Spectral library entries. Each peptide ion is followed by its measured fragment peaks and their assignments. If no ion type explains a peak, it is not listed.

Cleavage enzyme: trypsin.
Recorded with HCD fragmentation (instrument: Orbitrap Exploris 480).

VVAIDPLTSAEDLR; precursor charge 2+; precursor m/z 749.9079
1300.672, Intensität 20 <y12>
1229.638, Intensität 13 <y11>
1116.553, Intensität 46 <y10>
1001.526, Intensität 100 <y9>
984.511, Intensität 3 <y9-H2O M+1>
983.513, Intensität 3 <y9-H2O>
904.473, Intensität 7 <y8>
791.388, Intensität 20 <y7>
690.341, Intensität 11 <y6>
603.312, Intensität 4 <y5>
501.269, Intensität 10 <y9++>
498.294, Intensität 3 <b5>
403.230, Intensität 3 <y3>
399.221, Intensität 4 <VAID internal>
300.155, Intensität 11 <AID internal>
288.203, Intensität 28 <y2>
270.181, Intensität 46 <b3>
229.118, Intensität 4 <ID internal>
211.145, Intensität 3 <PL internal>
201.124, Intensität 2 <ID-CO internal>
199.144, Intensität 58 <b2>
185.129, Intensität 8 <AI internal>
183.150, Intensität 5 <PL-CO internal>
175.119, Intensität 8 <y1>
171.149, Intensität 47 <a2>
171.114, Intensität 4 <VA internal>
159.077, Intensität 3 <SA internal>
157.134, Intensität 13 <AI-CO internal>
Probability correct: 99%

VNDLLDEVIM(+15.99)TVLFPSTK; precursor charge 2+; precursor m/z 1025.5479
1496.802, Intensität 18 <y13 M+1>
1495.793, Intensität 16 <y13>
1251.726, Intensität 9 <y11>
1152.640, Intensität 16 <y10>
1088.645, Intensität 19 <y10-CH4SO>
1039.564, Intensität 14 <y9>
898.448, Intensität 10 <b8>
799.389, Intensität 10 <b7>
692.405, Intensität 15 <y6>
579.317, Intensität 31 <y5>
456.251, Intensität 10 <NDLL internal>
442.235, Intensität 20 <b4>
432.245, Intensität 100 <y4>
414.235, Intensität 23 <y4-H2O>
358.164, Intensität 12 <LDE internal>
343.165, Intensität 17 <NDL internal>
342.206, Intensität 14 <DLL internal>
329.146, Intensität 81 <b3>
248.162, Intensität 10 <y2>
214.120, Intensität 15 <b2>
147.114, Intensität 18 <y1>
130.087, Intensität 11 <y1-NH3>
129.102, Intensität 35 <y1-H2O>
120.081, Intensität 47 <imm(F)>
Probability correct: 90%

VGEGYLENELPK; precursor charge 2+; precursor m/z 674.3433
1248.609, Intensität 40 <y11>
1191.588, Intensität 11 <y10>
1062.546, Intensität 45 <y9>
1005.518, Intensität 19 <y8>
842.462, Intensität 61 <y7>
729.379, Intensität 49 <y6>
711.368, Intensität 7 <y6-H2O>
665.337, Intensität 6 <p-H2O++>
600.335, Intensität 22 <y5>
486.297, Intensität 6 <y4>
486.220, Intensität 18 <LENE internal>
407.157, Intensität 6 <GEGY internal>
373.134, Intensität 11 <ENE internal>
357.249, Intensität 16 <y3>
357.179, Intensität 12 <LEN internal>
343.161, Intensität 9 <b4>
334.179, Intensität 5 <GYL internal>
286.140, Intensität 13 <b3>
258.146, Intensität 7 <a3>
244.165, Intensität 100 <y2>
244.094, Intensität 33 <EN internal>
243.135, Intensität 5 <LE internal>
226.156, Intensität 16 <y2-H2O>
221.092, Intensität 7 <GY internal>
211.145, Intensität 5 <LP internal>
193.097, Intensität 13 <GY-CO internal>
187.071, Intensität 29 <GE internal>
183.149, Intensität 10 <LP-CO internal>
159.077, Intensität 10 <GE-CO internal>
157.097, Intensität 52 <b2>
147.113, Intensität 24 <y1>
136.076, Intensität 39 <imm(Y)>
130.086, Intensität 7 <y1-NH3>
129.102, Intensität 30 <a2>
Probability correct: 99%